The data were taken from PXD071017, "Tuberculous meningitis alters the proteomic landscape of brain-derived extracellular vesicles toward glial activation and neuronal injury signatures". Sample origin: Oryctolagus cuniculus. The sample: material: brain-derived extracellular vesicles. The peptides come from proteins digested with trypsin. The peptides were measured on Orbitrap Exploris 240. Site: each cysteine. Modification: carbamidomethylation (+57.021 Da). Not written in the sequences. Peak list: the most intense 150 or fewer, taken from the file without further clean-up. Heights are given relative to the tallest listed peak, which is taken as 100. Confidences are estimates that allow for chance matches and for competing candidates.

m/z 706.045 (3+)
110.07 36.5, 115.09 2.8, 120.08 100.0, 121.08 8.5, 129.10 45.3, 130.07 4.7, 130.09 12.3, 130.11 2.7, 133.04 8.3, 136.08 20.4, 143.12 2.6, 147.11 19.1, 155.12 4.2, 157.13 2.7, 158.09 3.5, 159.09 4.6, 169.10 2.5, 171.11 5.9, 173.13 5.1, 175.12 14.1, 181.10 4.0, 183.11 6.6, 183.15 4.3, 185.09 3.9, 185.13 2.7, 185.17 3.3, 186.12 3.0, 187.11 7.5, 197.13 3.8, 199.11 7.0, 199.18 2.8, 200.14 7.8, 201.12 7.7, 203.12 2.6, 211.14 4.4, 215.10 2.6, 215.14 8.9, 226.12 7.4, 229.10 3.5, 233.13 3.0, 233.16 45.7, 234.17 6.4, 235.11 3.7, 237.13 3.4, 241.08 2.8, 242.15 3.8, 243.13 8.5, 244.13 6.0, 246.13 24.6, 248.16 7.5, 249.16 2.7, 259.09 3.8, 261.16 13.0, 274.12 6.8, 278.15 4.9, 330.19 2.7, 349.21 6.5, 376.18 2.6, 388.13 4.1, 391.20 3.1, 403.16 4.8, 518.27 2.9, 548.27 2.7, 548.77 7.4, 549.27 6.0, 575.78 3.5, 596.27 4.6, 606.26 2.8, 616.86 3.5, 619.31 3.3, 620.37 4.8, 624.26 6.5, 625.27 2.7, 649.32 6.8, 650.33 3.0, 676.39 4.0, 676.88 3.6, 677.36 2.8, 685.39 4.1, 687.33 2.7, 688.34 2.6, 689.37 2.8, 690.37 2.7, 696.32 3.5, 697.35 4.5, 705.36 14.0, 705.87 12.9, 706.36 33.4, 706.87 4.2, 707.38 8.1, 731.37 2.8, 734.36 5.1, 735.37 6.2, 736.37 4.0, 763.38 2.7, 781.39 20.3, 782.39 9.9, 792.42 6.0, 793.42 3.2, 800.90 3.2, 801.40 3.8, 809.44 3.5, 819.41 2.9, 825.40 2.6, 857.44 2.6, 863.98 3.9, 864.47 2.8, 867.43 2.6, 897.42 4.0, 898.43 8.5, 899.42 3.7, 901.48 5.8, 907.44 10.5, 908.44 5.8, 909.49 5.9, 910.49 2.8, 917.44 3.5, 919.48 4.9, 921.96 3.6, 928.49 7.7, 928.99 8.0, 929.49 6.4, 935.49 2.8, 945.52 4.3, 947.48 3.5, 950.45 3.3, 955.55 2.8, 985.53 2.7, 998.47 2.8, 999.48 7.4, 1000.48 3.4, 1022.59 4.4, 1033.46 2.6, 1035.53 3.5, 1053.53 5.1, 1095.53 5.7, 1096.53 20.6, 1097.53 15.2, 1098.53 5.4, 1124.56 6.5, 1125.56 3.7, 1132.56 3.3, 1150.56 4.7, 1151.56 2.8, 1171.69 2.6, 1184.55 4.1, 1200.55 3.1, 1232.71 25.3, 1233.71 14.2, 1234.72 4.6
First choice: FLEEEVHPLLKPYGSVMK
Match confidence: confident
Matched intensity: 48%
Bonds covered: 9 of 17
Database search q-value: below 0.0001
Protein match: Adenylosuccinate lyase (ADSL, A0A5F9D1F8)
Protein positions: 474-491
Organism: Oryctolagus cuniculus
Precursor neutral mass: 2115.113 Da
Fragment matches:
ion	m/z
y1	147.11
y2	278.15
y7	781.39
y7 2+	391.20
y8	909.49
y9	1022.59
y11	1232.71
y11 2+	616.86
y12 2+	685.39
y15 2+	863.98
y16 2+	928.49
b2	261.16
y1-H2O	129.10
y1-NH3	130.09
y7-H2O	763.38
y12-H2O 2+	676.39
y12-NH3 2+	676.88
y16-H2O 2+	919.48
a2	233.16
internal-SV-H2O	169.10
internal-PL-CO	183.15
internal-SV	187.11
internal-PL	211.14
internal-LE-CO	215.14
internal-GSV-H2O	226.12
internal-VH	237.13
internal-EE-H2O	241.08
internal-LE	243.13
internal-GSV	244.13
internal-EE	259.09
Imm-H	110.07
Imm-F	120.08
Imm-Y	136.08
Imm-F M+1	121.08
y1-H2O M+1	130.11
a2 M+1	234.17
y7 M+1	782.39
y8 M+1	910.49
y16 2+ M+1	928.99
y16 2+ M+2	929.49
y11 M+1	1233.71
y11 M+2	1234.72